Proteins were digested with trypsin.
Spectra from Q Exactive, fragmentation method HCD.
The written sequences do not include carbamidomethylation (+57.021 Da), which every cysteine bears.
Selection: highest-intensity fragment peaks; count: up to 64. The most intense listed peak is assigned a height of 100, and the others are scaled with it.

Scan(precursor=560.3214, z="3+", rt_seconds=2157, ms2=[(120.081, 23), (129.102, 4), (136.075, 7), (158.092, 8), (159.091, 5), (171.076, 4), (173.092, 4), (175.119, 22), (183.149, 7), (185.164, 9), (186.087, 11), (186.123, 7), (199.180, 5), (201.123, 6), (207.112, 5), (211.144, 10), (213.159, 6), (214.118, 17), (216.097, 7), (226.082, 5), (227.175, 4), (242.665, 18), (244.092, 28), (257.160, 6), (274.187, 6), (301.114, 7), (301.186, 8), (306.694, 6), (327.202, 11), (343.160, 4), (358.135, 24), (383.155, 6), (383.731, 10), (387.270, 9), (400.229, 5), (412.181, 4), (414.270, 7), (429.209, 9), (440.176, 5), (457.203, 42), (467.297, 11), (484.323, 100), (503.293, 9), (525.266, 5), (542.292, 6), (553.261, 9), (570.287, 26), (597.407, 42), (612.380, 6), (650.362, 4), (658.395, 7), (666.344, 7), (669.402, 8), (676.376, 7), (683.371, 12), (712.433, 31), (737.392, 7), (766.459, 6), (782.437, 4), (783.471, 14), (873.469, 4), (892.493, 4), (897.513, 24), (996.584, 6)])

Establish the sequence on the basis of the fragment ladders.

The precursor m/z of 560.3214 at charge 3+ translates to a neutral mass of 1677.942 Da.

y ladder from the C-terminus, baseline water + proton = 19.018:
y1 175.119: +156.101 = R
y2 274.187: +99.068 = V
y3 387.270: +113.083 = L/I
y4 484.323: +97.053 = P
y5 597.407: +113.084 = L/I
y6 712.433: +115.026 = D
y7 783.471: +71.038 = A
y8 897.513: +114.042 = N
y9 996.584: +99.071 = V
Delta (MH+ - last y): 682.37 = an unread stretch

b series read N-terminus first; origin at a proton (1.007):
b2 244.092: +243.085 = a gap, perhaps D + Q, or E + N, or G + W
b3 358.135: +114.043 = N
b4 457.203: +99.068 = V
b5 570.287: +113.084 = L/I
b6 683.371: +113.084 = L/I
b7 782.437: +99.066 = V

Sequence with mass gaps: <gap 243.085>NVLLVNADLPLVR. Leu and Ile weigh the same, so both are written L.

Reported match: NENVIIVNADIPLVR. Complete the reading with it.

The gap of 243.085 is NE, calculated 243.086.
Calculated mass 1677.941 Da; observed 1677.942 Da.

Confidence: very strong, 99%
Fragment assignments:
mz,ion
484.323,y4
597.407,y5
457.203,b4
712.433,y6
244.092,b2
570.287,b5
897.513,y8
358.135,b3
175.119,y1
242.665,y4++
214.118,internal NV
783.471,y7
683.371,b6
467.297,y4-NH3
186.087,internal NA
327.202,internal NVI
211.144,internal IP
429.209,a4
553.261,b5-NH3
387.270,y3
185.164,internal VI-CO
158.092,y1-NH3
666.344,b6-NH3
183.149,internal IP-CO
301.114,internal NAD
186.123,internal NV-CO
216.097,a2
274.187,y2
996.584,y9
213.159,internal VI
542.292,a5
257.160,y2-NH3
226.082,b2-H2O
440.176,b4-NH3
199.180,internal II-CO
227.175,internal II
343.160,internal ENV
782.437,b7
Further peaks fit a co-eluting peptide: ASQAMVAGASFMLLGPK (3+), giving y3 301.186, y4 414.270, y6 658.395, y8 892.493